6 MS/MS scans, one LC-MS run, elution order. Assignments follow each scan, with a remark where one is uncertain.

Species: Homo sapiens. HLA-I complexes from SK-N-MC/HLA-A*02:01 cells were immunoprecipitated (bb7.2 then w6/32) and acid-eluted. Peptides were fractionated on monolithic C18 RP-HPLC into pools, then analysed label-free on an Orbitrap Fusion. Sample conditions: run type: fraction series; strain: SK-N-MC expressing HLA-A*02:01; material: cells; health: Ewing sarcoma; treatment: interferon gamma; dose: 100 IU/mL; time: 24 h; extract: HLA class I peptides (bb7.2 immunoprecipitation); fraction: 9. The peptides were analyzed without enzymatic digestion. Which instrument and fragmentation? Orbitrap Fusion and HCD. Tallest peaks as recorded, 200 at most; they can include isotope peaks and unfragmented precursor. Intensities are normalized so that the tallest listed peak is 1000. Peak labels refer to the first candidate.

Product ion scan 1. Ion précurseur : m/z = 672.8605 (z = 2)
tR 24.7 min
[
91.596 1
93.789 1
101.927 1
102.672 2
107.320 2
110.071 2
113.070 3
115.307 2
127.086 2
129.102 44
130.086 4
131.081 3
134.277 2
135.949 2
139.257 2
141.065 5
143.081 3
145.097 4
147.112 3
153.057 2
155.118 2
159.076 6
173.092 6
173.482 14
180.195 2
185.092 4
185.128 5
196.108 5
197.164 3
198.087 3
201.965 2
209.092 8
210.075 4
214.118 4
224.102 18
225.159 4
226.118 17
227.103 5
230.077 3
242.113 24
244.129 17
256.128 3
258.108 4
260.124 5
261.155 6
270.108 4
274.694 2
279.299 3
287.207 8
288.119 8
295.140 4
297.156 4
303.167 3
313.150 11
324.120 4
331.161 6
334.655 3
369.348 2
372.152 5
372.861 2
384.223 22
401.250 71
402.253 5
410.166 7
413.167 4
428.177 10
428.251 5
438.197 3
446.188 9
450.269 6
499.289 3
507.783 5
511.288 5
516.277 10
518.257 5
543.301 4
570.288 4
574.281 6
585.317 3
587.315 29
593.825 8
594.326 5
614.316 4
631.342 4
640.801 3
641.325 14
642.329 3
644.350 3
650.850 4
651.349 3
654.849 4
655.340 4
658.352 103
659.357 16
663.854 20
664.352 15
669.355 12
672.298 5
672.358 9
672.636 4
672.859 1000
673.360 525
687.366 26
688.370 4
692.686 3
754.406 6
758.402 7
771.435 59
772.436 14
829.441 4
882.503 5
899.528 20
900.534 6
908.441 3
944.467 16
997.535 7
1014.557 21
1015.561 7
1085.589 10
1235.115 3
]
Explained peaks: none made
Sequence: none found

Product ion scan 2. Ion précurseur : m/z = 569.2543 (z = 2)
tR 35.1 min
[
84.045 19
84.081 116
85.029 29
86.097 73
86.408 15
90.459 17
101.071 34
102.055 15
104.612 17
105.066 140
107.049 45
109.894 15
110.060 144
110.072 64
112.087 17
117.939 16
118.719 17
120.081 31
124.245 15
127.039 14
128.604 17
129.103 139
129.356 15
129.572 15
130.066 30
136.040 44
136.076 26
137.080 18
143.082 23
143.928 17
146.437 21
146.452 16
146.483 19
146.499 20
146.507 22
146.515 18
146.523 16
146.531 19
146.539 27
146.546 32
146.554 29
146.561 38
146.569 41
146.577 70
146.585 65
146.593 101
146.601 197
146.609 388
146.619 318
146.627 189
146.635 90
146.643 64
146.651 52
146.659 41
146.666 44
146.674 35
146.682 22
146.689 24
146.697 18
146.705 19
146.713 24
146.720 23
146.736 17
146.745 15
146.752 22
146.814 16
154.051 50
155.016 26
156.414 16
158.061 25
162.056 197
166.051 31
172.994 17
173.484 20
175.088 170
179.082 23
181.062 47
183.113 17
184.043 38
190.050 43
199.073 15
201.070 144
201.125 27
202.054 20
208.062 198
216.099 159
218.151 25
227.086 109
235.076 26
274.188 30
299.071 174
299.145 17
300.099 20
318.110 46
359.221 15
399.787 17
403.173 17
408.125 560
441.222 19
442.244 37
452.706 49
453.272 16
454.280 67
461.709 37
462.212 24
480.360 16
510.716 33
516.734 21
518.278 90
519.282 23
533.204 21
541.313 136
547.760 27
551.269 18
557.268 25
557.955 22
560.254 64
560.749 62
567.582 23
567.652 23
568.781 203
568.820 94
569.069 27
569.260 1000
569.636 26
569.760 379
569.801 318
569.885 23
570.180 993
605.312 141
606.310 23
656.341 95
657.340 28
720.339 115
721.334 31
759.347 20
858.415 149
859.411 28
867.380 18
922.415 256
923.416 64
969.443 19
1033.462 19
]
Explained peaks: none made
Sequence: no peptide assigned

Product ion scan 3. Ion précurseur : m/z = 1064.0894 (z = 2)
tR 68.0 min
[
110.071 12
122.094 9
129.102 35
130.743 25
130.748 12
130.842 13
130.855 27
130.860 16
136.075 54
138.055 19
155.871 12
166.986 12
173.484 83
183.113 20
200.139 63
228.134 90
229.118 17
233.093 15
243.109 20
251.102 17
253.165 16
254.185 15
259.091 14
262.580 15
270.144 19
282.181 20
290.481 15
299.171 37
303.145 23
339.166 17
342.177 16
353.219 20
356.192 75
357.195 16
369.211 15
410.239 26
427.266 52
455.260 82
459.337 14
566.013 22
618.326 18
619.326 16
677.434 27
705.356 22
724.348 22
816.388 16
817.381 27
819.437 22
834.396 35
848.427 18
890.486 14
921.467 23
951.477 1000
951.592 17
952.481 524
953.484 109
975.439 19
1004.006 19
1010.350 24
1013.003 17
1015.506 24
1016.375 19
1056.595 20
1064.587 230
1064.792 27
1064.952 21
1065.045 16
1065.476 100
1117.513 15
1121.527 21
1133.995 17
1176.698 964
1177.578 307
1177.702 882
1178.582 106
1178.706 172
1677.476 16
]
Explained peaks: none made
Sequence: no peptide assigned

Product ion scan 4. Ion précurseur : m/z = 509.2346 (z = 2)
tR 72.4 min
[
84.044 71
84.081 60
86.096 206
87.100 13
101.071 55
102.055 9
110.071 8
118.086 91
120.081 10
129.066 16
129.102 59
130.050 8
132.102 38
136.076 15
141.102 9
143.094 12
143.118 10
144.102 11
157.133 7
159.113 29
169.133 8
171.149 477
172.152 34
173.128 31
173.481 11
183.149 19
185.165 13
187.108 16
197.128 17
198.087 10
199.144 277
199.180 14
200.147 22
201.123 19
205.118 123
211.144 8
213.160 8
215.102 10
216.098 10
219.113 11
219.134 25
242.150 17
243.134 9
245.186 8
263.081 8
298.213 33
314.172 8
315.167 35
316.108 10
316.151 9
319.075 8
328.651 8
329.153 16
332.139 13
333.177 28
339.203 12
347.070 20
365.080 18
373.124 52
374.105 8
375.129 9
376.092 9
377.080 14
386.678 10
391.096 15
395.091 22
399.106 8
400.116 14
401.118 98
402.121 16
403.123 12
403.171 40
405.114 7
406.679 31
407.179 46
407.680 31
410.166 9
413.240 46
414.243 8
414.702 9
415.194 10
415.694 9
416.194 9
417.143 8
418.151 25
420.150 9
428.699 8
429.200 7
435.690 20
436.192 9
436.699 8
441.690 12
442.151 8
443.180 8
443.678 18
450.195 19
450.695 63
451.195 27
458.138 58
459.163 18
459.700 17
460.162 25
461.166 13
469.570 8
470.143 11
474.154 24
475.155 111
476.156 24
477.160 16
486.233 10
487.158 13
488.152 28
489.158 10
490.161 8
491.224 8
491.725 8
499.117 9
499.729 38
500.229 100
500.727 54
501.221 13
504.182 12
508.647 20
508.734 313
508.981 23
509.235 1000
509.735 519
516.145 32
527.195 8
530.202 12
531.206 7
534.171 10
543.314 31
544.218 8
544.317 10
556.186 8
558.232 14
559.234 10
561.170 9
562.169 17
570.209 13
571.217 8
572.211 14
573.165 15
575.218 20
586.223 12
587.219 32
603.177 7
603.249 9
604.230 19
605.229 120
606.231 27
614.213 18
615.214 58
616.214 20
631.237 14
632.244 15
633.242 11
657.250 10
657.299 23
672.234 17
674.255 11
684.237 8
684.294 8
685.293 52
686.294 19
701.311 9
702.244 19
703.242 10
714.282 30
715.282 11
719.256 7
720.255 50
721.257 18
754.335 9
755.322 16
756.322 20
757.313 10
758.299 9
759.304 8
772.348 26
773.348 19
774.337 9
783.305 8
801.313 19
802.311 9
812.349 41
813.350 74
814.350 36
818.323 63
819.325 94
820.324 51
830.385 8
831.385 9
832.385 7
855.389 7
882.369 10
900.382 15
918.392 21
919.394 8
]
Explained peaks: none made
Sequence: unknown

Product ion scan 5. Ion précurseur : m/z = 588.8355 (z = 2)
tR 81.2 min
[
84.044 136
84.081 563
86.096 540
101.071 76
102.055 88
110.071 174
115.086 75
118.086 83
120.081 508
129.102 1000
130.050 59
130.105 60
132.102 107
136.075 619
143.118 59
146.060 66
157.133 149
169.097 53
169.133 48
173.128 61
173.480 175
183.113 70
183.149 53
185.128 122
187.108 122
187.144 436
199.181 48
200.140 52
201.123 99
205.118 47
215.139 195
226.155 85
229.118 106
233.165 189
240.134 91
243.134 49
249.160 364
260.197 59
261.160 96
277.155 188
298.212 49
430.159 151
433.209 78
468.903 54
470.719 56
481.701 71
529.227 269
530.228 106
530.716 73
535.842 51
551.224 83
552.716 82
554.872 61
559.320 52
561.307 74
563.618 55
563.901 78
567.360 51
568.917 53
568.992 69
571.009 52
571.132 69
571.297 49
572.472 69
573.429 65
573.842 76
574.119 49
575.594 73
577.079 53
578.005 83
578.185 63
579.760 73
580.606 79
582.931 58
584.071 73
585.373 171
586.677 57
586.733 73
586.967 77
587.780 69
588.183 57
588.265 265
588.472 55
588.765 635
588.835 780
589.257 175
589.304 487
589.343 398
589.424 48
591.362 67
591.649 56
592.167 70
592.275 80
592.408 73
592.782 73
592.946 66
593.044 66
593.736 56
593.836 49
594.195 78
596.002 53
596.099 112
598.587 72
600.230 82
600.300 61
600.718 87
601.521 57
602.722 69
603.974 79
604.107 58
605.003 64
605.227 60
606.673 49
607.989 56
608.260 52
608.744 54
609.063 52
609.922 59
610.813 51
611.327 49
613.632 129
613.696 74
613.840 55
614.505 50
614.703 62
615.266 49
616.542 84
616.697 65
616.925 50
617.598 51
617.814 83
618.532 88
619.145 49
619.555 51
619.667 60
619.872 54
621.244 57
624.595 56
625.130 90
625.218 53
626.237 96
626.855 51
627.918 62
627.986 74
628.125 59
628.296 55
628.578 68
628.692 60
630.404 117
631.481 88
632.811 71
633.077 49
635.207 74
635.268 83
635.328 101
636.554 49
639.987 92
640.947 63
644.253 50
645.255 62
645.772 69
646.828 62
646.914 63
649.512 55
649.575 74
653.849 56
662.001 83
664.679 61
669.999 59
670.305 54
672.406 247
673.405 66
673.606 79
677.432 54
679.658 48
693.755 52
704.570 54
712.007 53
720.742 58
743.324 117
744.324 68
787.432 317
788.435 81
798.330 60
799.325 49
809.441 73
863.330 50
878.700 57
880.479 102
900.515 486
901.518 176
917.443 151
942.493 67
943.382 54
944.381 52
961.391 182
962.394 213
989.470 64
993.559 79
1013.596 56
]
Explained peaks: 132.102 is y1+, 585.373 is y5+, 672.406 is y6+, 787.432 is y7+, 900.515 is y8+, 1013.596 is y9+, 277.155 is b2+, 567.360 is y5-H2O+, 249.160 is a2+, 588.835 is prec++, 86.096 is Imm-L/I, 136.075 is Imm-Y, 673.405 is y6+ iso1, 788.435 is y7+ iso1, 901.518 is y8+ iso1
Sequence: YLLDSPSLRL [95%]
Cleavages seen: 6 of 9
Likely interfering peptide: ALLAGSEYLKL (2+, m/z 589.35): 185.128 is b2+, 260.197 is y2+, 298.212 is b3+, 809.441 is y7+, 880.479 is y8+, 993.559 is y9+

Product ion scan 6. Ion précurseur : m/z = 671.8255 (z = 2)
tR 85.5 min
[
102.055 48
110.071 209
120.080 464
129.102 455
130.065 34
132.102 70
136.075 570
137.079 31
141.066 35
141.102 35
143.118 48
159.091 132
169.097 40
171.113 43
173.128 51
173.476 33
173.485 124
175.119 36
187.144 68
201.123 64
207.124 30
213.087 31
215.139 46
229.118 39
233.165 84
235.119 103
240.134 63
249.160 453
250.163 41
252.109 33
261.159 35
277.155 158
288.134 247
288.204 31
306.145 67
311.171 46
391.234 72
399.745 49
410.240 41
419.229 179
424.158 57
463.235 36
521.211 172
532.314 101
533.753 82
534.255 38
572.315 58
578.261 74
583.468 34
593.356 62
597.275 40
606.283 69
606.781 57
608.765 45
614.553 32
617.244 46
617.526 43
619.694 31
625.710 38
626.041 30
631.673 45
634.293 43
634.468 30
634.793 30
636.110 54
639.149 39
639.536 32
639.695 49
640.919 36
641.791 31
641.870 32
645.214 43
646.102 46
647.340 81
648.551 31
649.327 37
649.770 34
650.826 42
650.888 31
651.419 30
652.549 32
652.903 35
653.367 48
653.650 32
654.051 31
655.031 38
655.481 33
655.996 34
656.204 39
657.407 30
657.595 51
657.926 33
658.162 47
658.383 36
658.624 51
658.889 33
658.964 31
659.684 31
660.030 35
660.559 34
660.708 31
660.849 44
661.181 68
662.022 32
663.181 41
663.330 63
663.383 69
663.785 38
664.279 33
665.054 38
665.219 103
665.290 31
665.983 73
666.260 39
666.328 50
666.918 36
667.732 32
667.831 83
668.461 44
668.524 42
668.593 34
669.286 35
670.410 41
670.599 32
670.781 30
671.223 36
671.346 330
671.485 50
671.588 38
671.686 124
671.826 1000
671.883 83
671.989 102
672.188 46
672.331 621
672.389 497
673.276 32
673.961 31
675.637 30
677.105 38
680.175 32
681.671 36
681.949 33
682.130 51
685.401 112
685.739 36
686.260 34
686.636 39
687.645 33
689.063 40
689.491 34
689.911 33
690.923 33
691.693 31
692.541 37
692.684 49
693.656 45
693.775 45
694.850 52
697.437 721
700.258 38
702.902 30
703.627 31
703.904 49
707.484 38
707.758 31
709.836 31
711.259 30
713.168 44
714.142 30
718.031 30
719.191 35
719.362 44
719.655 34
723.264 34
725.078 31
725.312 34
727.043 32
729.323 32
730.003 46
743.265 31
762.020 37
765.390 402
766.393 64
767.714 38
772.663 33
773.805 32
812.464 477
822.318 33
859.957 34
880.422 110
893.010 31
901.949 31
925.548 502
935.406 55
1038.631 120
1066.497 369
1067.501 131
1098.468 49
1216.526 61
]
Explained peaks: 132.102 is y1+, 765.390 is y7+, 880.422 is y8+, 1066.497 is y9+, 533.753 is y9++, 277.155 is b2+, 463.235 is b3+, 578.261 is b4+, 1098.468 is b9+, 606.283 is b10++, 597.275 is b10-H2O++, 249.160 is a2+, 671.826 is prec++, 424.158 is internal HNGD, 521.211 is internal PHNGD, 634.293 is internal PHNGDI, 110.071 is Imm-H, 136.075 is Imm-Y, 159.091 is Imm-W, 137.079 is Imm-Y iso1, 250.163 is a2+ iso1, 534.255 is y9++ iso1, 606.781 is b10++ iso1, 766.393 is y7+ iso1, 1067.501 is y9+ iso1
Sequence: YIWDPHNGDIL [80%]